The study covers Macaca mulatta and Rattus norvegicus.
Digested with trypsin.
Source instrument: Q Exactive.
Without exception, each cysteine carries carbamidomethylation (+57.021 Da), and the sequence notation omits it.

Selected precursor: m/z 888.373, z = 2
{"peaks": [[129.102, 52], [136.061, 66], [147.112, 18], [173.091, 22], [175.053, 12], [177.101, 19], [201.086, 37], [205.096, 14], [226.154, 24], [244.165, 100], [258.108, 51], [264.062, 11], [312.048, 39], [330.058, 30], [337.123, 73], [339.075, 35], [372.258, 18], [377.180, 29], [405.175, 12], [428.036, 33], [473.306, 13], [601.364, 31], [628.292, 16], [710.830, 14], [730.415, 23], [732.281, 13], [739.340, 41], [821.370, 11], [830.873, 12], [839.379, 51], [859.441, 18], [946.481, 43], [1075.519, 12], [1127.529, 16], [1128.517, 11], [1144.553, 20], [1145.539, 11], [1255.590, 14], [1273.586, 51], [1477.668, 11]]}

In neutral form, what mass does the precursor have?
Using (m/z − 1.00728) × 2, the mass is 1774.731 Da.

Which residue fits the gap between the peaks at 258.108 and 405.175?
Here the gap is 147.067, a match for phenylalanine (F) with its residue mass of 147.068.

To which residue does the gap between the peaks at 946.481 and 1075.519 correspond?
The distance between the peaks is 129.038, which fits the residue mass of glutamate (E), 129.043.

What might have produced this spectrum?
AEGFES(ph)ESEEGATKPK - high

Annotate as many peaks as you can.
y2 = 244.165, y1-H2O = 129.102, y12-H3PO4 = 1273.586, b3 = 258.108, prec-H3PO4²⁺ = 839.379, y9 = 946.481, y14-H3PO4²⁺ = 739.340, b2 = 201.086, y6 = 601.364, a4 = 377.180, y2-H2O = 226.154, a2 = 173.091, y11-H3PO4 = 1144.553, internal-GF-CO = 177.101, y1 = 147.112, y3 = 372.258, y8 = 859.441, y13-H3PO4²⁺ = 710.830, internal-GF = 205.096, b7-H3PO4 = 732.281, y4 = 473.306, y10 = 1075.519, b4 = 405.175, y14-H3PO4 = 1477.668

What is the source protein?
Ankyrin 2 (Ank2, F1M5N3, Rattus norvegicus), residues 3376 to 3391; it is shared, with other genes numbering 1.

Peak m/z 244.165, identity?
The identity of the m/z 244.165 peak is y2: the last 2 residues (PK), charge 1+.

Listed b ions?
b2, b3 and b4.

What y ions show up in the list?
y1, y2, y3, y4, y6, y8, y9 and y10.